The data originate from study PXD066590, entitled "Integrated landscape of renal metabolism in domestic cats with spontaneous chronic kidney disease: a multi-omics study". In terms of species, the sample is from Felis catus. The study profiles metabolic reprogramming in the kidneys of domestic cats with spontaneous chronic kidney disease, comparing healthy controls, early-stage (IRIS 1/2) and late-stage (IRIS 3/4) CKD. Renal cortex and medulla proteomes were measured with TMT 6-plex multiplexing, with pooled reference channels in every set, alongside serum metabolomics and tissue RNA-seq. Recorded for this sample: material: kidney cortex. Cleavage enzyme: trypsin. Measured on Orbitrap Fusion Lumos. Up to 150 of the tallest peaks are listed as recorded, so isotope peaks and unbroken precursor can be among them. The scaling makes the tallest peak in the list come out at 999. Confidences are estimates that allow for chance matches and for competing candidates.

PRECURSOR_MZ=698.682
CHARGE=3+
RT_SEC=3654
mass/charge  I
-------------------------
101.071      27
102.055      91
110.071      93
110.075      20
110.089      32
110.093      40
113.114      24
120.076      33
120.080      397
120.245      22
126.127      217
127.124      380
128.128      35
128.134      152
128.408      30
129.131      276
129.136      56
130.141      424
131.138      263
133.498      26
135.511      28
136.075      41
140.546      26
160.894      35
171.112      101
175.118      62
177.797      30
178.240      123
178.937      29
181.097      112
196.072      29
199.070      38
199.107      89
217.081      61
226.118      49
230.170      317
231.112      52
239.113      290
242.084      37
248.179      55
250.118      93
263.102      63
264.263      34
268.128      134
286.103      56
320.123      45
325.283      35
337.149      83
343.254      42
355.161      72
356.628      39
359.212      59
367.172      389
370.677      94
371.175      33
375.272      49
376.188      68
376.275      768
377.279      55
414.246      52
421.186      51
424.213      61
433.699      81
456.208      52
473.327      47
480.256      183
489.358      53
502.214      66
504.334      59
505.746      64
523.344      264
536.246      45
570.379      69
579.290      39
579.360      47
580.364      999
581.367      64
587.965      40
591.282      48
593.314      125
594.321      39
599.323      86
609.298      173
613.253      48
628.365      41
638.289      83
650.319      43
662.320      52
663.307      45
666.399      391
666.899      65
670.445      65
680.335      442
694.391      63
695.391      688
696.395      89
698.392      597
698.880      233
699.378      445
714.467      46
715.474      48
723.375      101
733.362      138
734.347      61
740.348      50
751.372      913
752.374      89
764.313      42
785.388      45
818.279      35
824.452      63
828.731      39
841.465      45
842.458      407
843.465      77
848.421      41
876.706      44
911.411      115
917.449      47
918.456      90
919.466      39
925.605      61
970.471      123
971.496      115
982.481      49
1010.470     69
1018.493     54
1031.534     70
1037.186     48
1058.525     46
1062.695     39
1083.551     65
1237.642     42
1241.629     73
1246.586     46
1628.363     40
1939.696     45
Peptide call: THQIEAAPTSSEFDGFK[+229.1629] - firm
Modifications: a TMT 6/10/11-plex tag on K17; Calculated monoisotopic mass: 2093.0268 Da; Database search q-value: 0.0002
Ion assignments: 580.364 y3, 751.372 b7, 376.275 y1, 695.391 y4, 680.335 b6, 130.141 reporter ion, 842.458 y5, 120.080 F immonium, 367.172 b3, 127.124 reporter ion, 230.170 intact tag, 239.113 b2, 129.131 reporter ion, 523.344 y2, 131.138 reporter ion, 126.127 reporter ion, 480.256 b4, 609.298 b5, 128.134 reporter ion, 733.362 b7-H2O, 971.496 y6, 181.097 int. PT-H2O, 723.375 a7, 171.112 int. PT-CO, 110.071 H immonium, 102.055 E immonium, 696.395 y4 iso1, 752.374 b7 iso1, 199.107 int. PT, 843.465 y5 iso1, 376.188 b7 2+, 502.214 int. PTSSE, 581.367 y3 iso1, 824.452 y5-H2O, 263.102 int. FD, 217.081 int. SE, 734.347 b7-NH3, 129.136 reporter ion, 377.279 y1 iso1, 1018.493 b10-H2O, 662.320 b6-H2O, 591.282 b5-H2O, 1058.525 y7, 663.307 b6-NH3, 320.123 int. FDG, 848.421 b8, 199.070 int. SE-H2O, 128.128 reporter ion, 101.071 Q immonium